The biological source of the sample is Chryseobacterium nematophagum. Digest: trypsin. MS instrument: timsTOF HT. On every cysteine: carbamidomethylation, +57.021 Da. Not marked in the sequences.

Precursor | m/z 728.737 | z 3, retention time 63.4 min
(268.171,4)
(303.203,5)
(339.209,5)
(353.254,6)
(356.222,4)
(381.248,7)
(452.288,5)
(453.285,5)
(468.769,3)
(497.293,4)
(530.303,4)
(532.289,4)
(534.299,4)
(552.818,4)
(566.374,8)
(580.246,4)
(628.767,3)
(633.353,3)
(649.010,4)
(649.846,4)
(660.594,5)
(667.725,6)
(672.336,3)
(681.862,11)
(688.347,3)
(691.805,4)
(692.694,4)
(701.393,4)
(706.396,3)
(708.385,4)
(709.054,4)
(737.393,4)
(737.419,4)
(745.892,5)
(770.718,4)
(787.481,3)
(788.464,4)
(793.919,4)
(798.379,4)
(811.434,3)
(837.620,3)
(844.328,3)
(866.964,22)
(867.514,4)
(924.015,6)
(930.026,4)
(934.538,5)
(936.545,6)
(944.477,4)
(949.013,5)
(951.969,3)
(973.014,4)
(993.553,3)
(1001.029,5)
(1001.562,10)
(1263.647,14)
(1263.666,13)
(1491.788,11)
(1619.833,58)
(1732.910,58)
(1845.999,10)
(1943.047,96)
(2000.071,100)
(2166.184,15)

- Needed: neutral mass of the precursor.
  2183.189 Da, obtained as 3 × (m/z − 1.00728).

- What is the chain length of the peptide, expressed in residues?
  Peptide length = 21 residues.

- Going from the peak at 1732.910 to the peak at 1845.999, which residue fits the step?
  With a residue mass of 113.084, leucine or isoleucine (L/I) matches the gap of 113.089.

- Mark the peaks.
  303.20 = y3, 339.21 = b4, 381.25 = internal LGPI, 452.29 = b5, 532.29 = y10++, 681.86 = y13++, 737.39 = y14-NH3++, 745.89 = y14++, 787.48 = y8, 866.96 = y16++, 934.54 = y9, 1263.67 = y12, 1619.83 = y15, 1732.91 = y16, 1846.00 = y17, 1943.05 = y18, 2000.07 = y19

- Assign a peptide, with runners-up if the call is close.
  ALGPIIEQVAEEFEGKAVVGK
Assignment confidence: 99%